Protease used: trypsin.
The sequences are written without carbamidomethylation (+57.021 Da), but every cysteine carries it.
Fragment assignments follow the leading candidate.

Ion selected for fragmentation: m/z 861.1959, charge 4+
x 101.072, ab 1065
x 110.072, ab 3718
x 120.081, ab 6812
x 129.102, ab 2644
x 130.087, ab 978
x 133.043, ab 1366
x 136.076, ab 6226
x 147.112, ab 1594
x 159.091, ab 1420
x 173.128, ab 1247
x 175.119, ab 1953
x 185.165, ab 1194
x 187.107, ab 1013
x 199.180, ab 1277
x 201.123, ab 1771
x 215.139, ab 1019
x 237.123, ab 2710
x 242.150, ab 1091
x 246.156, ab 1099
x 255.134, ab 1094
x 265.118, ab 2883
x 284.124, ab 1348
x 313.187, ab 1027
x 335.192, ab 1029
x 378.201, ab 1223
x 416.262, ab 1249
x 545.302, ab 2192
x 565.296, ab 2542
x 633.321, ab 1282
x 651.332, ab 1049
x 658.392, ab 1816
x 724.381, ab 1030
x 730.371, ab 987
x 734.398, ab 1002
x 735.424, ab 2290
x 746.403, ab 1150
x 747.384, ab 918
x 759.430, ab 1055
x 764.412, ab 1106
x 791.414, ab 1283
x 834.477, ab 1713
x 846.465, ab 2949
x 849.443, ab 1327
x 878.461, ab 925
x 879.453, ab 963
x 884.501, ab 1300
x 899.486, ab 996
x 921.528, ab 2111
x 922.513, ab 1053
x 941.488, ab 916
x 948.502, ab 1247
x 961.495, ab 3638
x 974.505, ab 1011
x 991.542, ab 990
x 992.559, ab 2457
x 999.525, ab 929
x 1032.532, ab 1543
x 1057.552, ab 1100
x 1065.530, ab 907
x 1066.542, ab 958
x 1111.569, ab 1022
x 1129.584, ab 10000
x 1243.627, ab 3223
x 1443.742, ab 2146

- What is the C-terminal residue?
  Arginine (R)

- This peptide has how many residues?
  Residue count: 34.

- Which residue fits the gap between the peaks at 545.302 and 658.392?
  Observed difference: 113.090. Matching residue: leucine or isoleucine (L/I). Residue mass: 113.084.

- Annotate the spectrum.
  y(1)+ +R: 175.119
y(2)+ +A: 246.156
y(4)+ +AV: 416.262
y(5)+ +E: 545.302
y(6)+ +L: 658.392
y(7)+ +T: 759.430
y(8)+ +S: 846.465
y(9)+ +D: 961.495
y(10)+ +A: 1032.532
y(11)+ +P: 1129.584
y(11)++: 565.296
y(12)+ +N: 1243.627
y(14)+ +SL: 1443.742
b(2)+ +TY: 265.118
b(3)+ +I: 378.201
b(6)+ +TTA: 651.332
b(7)+ +L: 764.412
b(9)+ +GG: 878.461
b(10)+ +I: 991.542
y(11)-H2O+: 1111.569
b(6)-H2O+: 633.321
b(7)-H2O+: 746.403
a(2)+: 237.123
internal SL-CO: 173.128
internal SV: 187.107
internal SL: 201.123
internal IT: 215.139
internal ALG: 242.150
internal PAD: 284.124
Imm-C(cam): 133.043
Imm-Y: 136.076

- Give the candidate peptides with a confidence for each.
  1) TYITTALGGICGIIGSAYSVSLNPADSTLEAVAR, probability 0.99

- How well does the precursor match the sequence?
  +1.4 ppm, based on a calculated m/z of 861.1947.

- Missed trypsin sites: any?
  No site was missed.